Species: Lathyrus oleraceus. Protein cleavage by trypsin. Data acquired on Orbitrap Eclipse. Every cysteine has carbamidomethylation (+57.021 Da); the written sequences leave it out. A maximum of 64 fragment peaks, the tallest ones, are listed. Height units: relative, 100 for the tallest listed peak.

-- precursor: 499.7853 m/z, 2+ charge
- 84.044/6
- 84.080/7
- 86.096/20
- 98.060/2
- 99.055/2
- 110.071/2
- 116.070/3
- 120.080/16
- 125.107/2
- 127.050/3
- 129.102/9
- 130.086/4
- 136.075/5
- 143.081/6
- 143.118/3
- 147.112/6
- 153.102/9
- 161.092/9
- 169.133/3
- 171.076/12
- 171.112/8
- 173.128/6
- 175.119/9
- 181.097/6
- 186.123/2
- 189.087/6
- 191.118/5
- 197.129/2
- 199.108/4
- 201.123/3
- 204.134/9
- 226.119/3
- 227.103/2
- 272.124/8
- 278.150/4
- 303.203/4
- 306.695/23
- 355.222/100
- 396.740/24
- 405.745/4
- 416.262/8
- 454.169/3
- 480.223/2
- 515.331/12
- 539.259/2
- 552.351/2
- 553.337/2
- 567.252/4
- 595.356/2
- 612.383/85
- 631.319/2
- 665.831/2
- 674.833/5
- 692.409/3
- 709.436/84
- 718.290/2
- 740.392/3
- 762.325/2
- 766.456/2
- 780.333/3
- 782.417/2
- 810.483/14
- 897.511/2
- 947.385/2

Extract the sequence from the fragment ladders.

Neutral mass 997.556 Da (precursor m/z 499.7853, 2+).

In the y series, reading runs from the C-terminus and begins at water plus a proton (19.018):
y1 175.119: +156.101 = R
y3 416.262: +241.143 = a gap that may be L/I + Q (this step gives no order)
y4 515.331: +99.069 = V
y5 612.383: +97.052 = P
y6 709.436: +97.053 = P
y7 810.483: +101.047 = T
y8 897.511: +87.028 = S
The last y ion falls 101.05 short of MH+, which corresponds to T

So far the sequence reads TSTPPV(241.143 Da)R, with masses in place of the unread parts.

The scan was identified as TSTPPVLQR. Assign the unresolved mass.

LQ accounts for the 241.143 gap (calc. 241.143).
Its calculated mass is 997.556 Da, and the precursor gives 997.556.

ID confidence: 0.99
Peaks accounted for: y1+ at 175.12, y3+ at 416.26, y4+ at 515.33, y5+ at 612.38, y5++ at 306.70, y6+ at 709.44, y6++ at 355.22, y7+ at 810.48, y7++ at 405.75, y8+ at 897.51, b2+ at 189.09, y5-NH3+ at 595.36, y6-NH3+ at 692.41, y7-H2O++ at 396.74, b2-H2O+ at 171.08, b3-H2O+ at 272.12, a2+ at 161.09, int. PV-CO at 169.13, int. TP-CO at 171.11, int. TP-H2O at 181.10, int. PV at 197.13, int. TP at 199.11, imm. Q-NH3 at 84.04, imm. L/I at 86.10